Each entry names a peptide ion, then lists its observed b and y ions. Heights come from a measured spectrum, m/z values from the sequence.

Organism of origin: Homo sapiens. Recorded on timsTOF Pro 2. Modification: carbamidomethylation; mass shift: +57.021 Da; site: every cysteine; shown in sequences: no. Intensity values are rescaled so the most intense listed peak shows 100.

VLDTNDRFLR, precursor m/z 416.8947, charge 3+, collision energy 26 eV
[288.203, 28] y2
[296.190, 89] y4^2
[410.725, 32] y6^2
[429.234, 41] b4
[435.271, 50] y3
[461.249, 94] y7^2
[518.762, 100] y8^2
[575.304, 74] y9^2
[591.373, 31] y4

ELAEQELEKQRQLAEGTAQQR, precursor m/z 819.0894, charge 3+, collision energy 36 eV
[314.171, 100] b3
[443.214, 18] b4
[629.337, 100] y11^2
[660.342, 15] y6
[757.413, 60] y13^2
[789.385, 31] y7
[813.399, 87] b7
[821.935, 21] y14^2
[860.422, 72] y8
[878.477, 16] y15^2
[942.998, 16] y16^2
[973.506, 19] y9
[1007.027, 51] y17^2
[1071.549, 76] y18^2
[1077.045, 33] b19^2
[1101.565, 18] y10
[1107.067, 16] y19^2

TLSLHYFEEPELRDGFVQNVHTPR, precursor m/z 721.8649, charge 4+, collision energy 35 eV
[305.177, 90] y5^2
[373.219, 47] y3
[510.278, 100] y4
[552.314, 14] b5
[609.347, 12] y5
[635.320, 36] y11^2
[713.371, 69] y12^2
[715.377, 31] b6
[723.390, 48] y6
[851.448, 82] y7
[862.446, 34] b7
[882.961, 24] y15^2
[991.488, 39] b8
[1017.502, 30] b17^2
[1081.531, 53] b18^2
[1138.553, 17] b19^2
[1167.069, 80] y19^2

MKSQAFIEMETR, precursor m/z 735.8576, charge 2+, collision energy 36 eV
[260.143, 26] b2
[536.250, 53] y4
[665.292, 61] y5
[925.445, 13] y7
[996.482, 13] y8
[1124.541, 11] y9
[1211.573, 100] y10

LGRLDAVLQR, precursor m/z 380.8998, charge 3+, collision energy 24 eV
[303.178, 47] y2
[327.214, 15] b3
[416.262, 73] y3
[440.298, 13] b4
[485.793, 20] y8^2
[514.304, 63] y9^2
[515.330, 19] y4
[555.325, 100] b5
[586.367, 31] y5
[626.362, 61] b6
[701.394, 21] y6
[725.430, 19] b7

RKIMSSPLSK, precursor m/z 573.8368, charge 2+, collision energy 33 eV
[234.145, 54] y2
[444.282, 72] y4
[529.328, 47] b4
[531.314, 44] y5
[616.360, 100] b5
[618.346, 94] y6
[703.392, 38] b6
[800.445, 16] b7
[913.529, 65] b8
[1000.561, 15] b9

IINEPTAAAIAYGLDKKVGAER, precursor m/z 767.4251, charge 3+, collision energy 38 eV
[227.175, 81] b2
[341.218, 25] b3
[375.199, 30] y3
[432.220, 18] y4
[451.756, 26] y8^2
[470.261, 6] b4
[508.298, 25] y9^2
[531.289, 21] y5
[536.809, 23] y10^2
[618.341, 28] y11^2
[653.859, 24] y12^2
[659.383, 11] y6
[668.361, 26] b6
[710.401, 23] y13^2
[739.398, 13] b7
[745.920, 40] y14^2
[781.438, 38] y15^2
[787.478, 21] y7
[867.481, 27] y17^2
[902.505, 33] y8
[916.007, 100] y18^2
[980.529, 29] y19^2
[1015.589, 19] y9
[1037.550, 58] y20^2
[1072.611, 13] y10
[1094.092, 25] y21^2
[1235.674, 5] y11
[1306.711, 22] y12
[1419.795, 5] y13
[1490.833, 10] y14
[1561.870, 16] y15

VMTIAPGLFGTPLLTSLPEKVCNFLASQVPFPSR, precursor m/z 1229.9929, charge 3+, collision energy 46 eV
[332.164, 51] b3
[359.204, 44] y3
[445.248, 72] b4
[516.285, 100] b5
[603.325, 70] y5
[613.338, 14] b6
[670.359, 30] b7
[702.393, 35] y6
[783.443, 15] b8
[930.512, 31] b9
[988.507, 69] y17^2
[988.521, 54] y9
[1088.581, 37] b11
[1294.187, 15] b24^2
[1298.718, 42] b13
[1300.699, 62] y23^2
[1379.734, 49] y25^2
[1453.268, 17] y26^2
[1509.810, 32] y27^2
[1522.747, 15] y13
[1538.320, 14] y28^2
[1586.847, 75] y29^2
[1622.365, 55] y30^2

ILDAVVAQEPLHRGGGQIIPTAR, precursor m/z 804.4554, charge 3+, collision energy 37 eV
[342.202, 60] b3
[413.239, 49] b4
[428.256, 21] y8^2
[512.308, 26] b5
[557.341, 27] y5
[563.328, 100] y11^2
[611.376, 21] b6
[631.857, 39] y12^2
[670.425, 52] y6
[682.413, 51] b7
[721.909, 56] b13^2
[736.926, 49] y14^2
[778.931, 70] b15^2
[798.483, 32] y7
[801.447, 69] y15^2
[807.442, 42] b16^2
[810.472, 12] b8
[855.505, 50] y8
[865.476, 43] y16^2
[900.995, 73] y17^2
[939.515, 34] b9
[950.529, 68] y18^2
[969.548, 11] y10
[984.555, 23] b19^2
[1000.063, 64] y19^2
[1035.582, 25] y20^2
[1036.567, 50] b10
[1093.095, 50] y21^2
[1149.637, 47] y22^2
[1149.651, 11] b11
[1472.844, 11] y14

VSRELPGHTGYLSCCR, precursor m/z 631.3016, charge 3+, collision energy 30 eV
[429.683, 22] y6^2
[438.738, 54] b8^2
[472.251, 39] b4
[489.262, 100] b9^2
[495.180, 15] y3
[508.718, 37] y8^2
[517.773, 51] b10^2
[577.247, 65] y9^2
[582.212, 68] y4
[585.336, 41] b5
[599.304, 40] b11^2
[654.285, 56] y11^2
[655.846, 18] b12^2
[682.388, 7] b6
[695.296, 35] y5
[699.362, 21] b13^2
[739.410, 53] b7
[858.360, 29] y6
[876.469, 38] b8
[915.381, 15] y7
[1016.429, 26] y8
[1034.538, 17] b10

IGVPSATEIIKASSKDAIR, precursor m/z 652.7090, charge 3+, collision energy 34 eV
[270.181, 66] b3
[359.240, 32] y3
[424.235, 40] y8^2
[474.267, 12] y4
[601.367, 44] y11^2
[602.362, 23] y5
[689.394, 12] y6
[716.412, 39] y13^2
[751.930, 61] y14^2
[776.426, 60] y7
[795.446, 62] y15^2
[843.973, 100] y16^2
[847.463, 82] y8
[891.504, 31] b18^2
[893.507, 13] y17^2
[922.018, 23] y18^2
[975.558, 80] y9
[1088.642, 77] y10
[1201.726, 26] y11
[1330.769, 11] y12
[1431.817, 12] y13

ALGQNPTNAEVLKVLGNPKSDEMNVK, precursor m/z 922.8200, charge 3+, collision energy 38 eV
[370.208, 69] b4
[484.251, 81] b5
[524.261, 84] y9^2
[581.282, 31] y10^2
[609.793, 40] y11^2
[950.514, 52] y17^2
[1043.054, 100] y19^2
[1142.104, 83] y21^2
[1199.126, 37] y22^2
[1291.666, 31] y24^2

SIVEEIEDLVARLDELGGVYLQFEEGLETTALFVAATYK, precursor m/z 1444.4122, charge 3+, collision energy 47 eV
[310.176, 33] y2
[411.224, 100] y3
[482.261, 17] y4
[553.298, 74] y5
[652.366, 28] y6
[671.361, 42] b6
[799.435, 14] y7
[800.404, 88] b7
[871.946, 54] y16^2
[912.519, 15] y8
[983.556, 14] y9
[1009.509, 14] y18^2
[1019.539, 33] b19^2
[1028.515, 15] b9
[1084.604, 15] y10
[1101.070, 33] b20^2
[1127.583, 28] b10
[1147.583, 78] y20^2
[1157.612, 56] b21^2
[1185.651, 58] y11
[1221.642, 69] b22^2
[1254.139, 44] y23^2
[1295.176, 14] b23^2
[1310.681, 92] y24^2
[1314.694, 29] y12
[1359.697, 14] b24^2
[1424.219, 71] b25^2
[1427.778, 19] y13
[1432.716, 43] y26^2
[1467.805, 53] b13
[1509.271, 53] b27^2
[1573.793, 14] b28^2
[1613.842, 14] y15
[1624.316, 35] b29^2